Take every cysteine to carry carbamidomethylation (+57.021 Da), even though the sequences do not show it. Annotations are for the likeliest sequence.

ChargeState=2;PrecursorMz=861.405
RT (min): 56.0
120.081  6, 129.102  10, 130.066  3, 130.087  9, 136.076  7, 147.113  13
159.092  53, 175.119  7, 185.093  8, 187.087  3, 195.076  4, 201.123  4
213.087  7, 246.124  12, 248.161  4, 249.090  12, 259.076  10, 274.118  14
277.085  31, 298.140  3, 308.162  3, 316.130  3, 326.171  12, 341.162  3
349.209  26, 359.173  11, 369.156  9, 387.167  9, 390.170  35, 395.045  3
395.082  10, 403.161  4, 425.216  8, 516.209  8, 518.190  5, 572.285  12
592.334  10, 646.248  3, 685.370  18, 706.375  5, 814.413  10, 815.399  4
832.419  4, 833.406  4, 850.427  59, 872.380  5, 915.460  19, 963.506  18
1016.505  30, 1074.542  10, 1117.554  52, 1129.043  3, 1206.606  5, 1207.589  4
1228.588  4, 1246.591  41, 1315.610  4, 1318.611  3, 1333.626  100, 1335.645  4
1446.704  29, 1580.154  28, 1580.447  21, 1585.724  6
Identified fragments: y1-H2O 129.102; y1-NH3 130.087; y1 147.113; W immonium 159.092; y2 248.161; y3 349.209; a3 359.173; b3-H2O 369.156; b3 387.167; SWE internal 403.161; b4 516.209; SWED internal 518.190; y6 592.334; y7 706.375; y9-H2O 832.419; y9-NH3 833.406; y9 850.427; b7 872.380; y10 963.506; y11-NH3 1074.542; y12 1206.606; y13-NH3 1318.611; y13 1335.645
Shortlist:
1) [Acetyl]-ASWEDQLGSNGSVTTK - 99%
Mods: acetylation on the N-terminus | Calculated mass: 1720.7904 Da | Explained intensity: 32% | Cleavages seen: 9 of 15 | Protein match: Tr-type G domain-containing protein (G4V5Z8) | Location: 2-17 | Organism: Schistosoma mansoni | Observed mass: 1720.795 Da | Order taken from the database: A1-W3, D5-Q6, G8-S9, G11-V13

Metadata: This sample is of Schistosoma mansoni origin. The study maps the proteins of the esophagus and gut of adult Schistosoma mansoni to find vaccine candidates targeted by protective immunity. Dissected esophageal fragments and male heads were compared by shotgun proteomics with the posterior third of the male body, used as a reference proteome for relative quantification. Recorded for this sample: material: esophageal fragment; time: adult, 45 days after mouse infection. The proteins had been digested by trypsin.